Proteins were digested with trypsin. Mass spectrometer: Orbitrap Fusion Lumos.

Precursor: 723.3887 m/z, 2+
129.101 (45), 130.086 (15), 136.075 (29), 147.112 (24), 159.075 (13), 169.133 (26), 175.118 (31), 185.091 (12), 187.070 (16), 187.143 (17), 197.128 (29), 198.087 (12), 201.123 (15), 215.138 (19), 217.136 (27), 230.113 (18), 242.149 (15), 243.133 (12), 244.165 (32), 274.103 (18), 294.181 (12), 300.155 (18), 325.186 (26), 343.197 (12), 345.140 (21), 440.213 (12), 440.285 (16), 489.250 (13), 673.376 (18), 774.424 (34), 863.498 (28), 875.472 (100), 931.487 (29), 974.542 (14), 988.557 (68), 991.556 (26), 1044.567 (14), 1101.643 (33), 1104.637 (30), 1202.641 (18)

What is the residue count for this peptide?
Number of residues: 13.

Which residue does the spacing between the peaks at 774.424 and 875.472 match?
The gap amounts to 101.048; the matching residue is threonine (T) at residue mass 101.048.

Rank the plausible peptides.
ASGELLTTAQWIR, probability 99%

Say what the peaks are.
- 175.12: y1+
- 673.38: y5+
- 774.42: y6+
- 875.47: y7+
- 988.56: y8+
- 1101.64: y9+
- 159.08: b2+
- 345.14: b4+
- 198.09: b3-H2O+
- 440.21: b5-H2O+
- 274.10: int SGE
- 300.16: int GEL

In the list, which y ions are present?
y1, y5, y6, y7, y8 and y9.

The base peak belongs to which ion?
That's y7+ at m/z 875.472, in other words the last 7 residues (TTAQWIR), charge 1+.

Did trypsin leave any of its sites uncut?
It has none.

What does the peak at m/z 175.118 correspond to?
The peak at m/z 175.118 comes from y1+, that is, the last residue (R), charge 1+.